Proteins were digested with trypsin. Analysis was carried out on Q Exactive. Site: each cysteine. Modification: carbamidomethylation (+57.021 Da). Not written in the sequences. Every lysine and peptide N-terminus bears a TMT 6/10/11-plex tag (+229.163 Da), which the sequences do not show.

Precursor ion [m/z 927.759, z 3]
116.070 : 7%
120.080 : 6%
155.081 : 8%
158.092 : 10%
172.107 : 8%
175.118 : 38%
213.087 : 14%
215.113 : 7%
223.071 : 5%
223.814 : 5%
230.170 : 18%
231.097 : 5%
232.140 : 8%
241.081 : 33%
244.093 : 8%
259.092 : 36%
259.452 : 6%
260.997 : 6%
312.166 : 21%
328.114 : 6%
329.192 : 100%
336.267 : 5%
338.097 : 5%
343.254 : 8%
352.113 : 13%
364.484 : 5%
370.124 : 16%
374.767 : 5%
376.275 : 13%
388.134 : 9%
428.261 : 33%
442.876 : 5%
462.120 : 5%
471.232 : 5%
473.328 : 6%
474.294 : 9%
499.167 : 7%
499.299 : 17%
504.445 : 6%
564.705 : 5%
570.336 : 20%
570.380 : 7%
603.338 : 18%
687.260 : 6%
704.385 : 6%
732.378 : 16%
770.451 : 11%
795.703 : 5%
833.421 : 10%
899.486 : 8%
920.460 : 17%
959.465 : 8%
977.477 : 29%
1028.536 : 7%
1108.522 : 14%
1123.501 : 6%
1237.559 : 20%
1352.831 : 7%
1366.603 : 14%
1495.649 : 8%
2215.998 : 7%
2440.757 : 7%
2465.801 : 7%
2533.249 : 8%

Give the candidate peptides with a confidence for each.
IMEETSGMEEEEEEESIAAVPGR
Match confidence: 0.99

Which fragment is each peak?
internal PG at 155.081; y1-NH3+ at 158.092; y1+ at 175.118; internal ET-H2O at 213.087; y2-NH3+ at 215.113; cleaved tag at 230.170; internal ET at 231.097; y2+ at 232.140; internal EE-H2O at 241.081; internal EE at 259.092; y3-NH3+ at 312.166; y3+ at 329.192; b1+ at 343.254; internal EEE-H2O at 370.124; internal EEE at 388.134; y4+ at 428.261; b2+ at 474.294; y5+ at 499.299; y6+ at 570.336; b3+ at 603.338; a4+ at 704.385; b4+ at 732.378; y8+ at 770.451; b5+ at 833.421; y9+ at 899.486; b6+ at 920.460; b7-H2O+ at 959.465; b7+ at 977.477; y10+ at 1028.536; b8+ at 1108.522; b9+ at 1237.559; b10+ at 1366.603; b11+ at 1495.649

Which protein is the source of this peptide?
Bromodomain adjacent to zinc finger domain protein 2A (BAZ2A, Q9UIF9), residues 1046 to 1068.

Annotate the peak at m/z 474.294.
m/z 474.294: b2+, the first 2 residues (IM), charge 1+.